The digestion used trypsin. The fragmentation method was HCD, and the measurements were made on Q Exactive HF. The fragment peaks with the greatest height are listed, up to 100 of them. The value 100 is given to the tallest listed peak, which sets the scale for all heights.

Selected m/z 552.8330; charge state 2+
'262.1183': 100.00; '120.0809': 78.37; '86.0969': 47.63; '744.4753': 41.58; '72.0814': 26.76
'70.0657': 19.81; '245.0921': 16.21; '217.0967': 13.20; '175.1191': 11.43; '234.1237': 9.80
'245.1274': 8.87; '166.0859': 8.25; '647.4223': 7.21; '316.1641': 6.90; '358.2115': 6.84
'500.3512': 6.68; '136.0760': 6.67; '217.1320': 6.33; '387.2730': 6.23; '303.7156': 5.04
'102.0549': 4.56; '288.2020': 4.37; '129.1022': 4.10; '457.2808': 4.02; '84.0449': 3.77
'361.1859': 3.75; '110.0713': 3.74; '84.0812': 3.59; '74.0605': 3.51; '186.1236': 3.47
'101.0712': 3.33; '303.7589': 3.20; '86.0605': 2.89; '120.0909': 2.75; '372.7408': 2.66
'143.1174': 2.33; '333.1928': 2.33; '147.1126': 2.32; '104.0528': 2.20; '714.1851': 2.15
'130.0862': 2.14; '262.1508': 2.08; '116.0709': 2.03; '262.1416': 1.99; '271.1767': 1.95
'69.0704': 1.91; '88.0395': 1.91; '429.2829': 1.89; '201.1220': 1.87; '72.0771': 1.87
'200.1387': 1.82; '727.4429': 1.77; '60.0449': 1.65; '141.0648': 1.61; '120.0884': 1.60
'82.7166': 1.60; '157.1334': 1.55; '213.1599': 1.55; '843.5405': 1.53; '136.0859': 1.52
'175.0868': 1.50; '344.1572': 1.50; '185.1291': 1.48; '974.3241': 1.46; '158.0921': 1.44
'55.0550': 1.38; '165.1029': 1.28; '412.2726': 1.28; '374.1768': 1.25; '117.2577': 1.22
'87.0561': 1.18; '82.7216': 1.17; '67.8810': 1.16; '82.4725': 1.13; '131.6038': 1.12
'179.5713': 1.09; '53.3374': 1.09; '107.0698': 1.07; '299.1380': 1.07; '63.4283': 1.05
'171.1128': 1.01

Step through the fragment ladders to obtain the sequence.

The neutral mass calculated from the precursor m/z 552.8330 and charge 2+ is 1103.651 Da.

From a start of water plus a proton (19.018), the y ions read from the C-terminal end:
y1 175.1191: +156.1013 = R
y2 288.2020: +113.0829 = L/I
y3 387.2730: +99.0710 = V
y4 500.3512: +113.0782 = L/I
y5 647.4223: +147.0711 = F
y6 744.4753: +97.0530 = P
y7 843.5405: +99.0652 = V
Final y -> MH+: 261.12 = maybe F + N; order not shown

b fragments, read from the N-terminus, starting with one proton (1.007):
b2 262.1183: +261.1110 = maybe F + N; order not shown
b3 361.1859: +99.0676 = V

Combined: (261.1110 Da)VPFLVLR. These steps give only the mass of each gap. Any L could be I.

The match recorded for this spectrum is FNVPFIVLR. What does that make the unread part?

261.1110: FN, 261.111 by calculation
Its calculated mass is 1103.649 Da, and the precursor gives 1103.651.

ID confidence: 0.99
Peak assignments:
y1 +R: 175.1191
y2 +L: 288.2020
y3 +V: 387.2730
y4 +I: 500.3512
y5 +F: 647.4223
y6 +P: 744.4753
y6^2: 372.7408
y7 +V: 843.5405
b2 +FN: 262.1183
b3 +V: 361.1859
y1-NH3: 158.0921
y2-NH3: 271.1767
y6-NH3: 727.4429
b2-NH3: 245.0921
b3-NH3: 344.1572
a2: 234.1237
a3: 333.1928
int. IV: 213.1599
int. PF-CO: 217.1320
int. PF: 245.1274
int. PFI: 358.2115
int. VPFI: 457.2808
Imm-P: 70.0657
Imm-V: 72.0814
Imm-L/I: 86.0969
Imm-N: 87.0561
Imm-F: 120.0809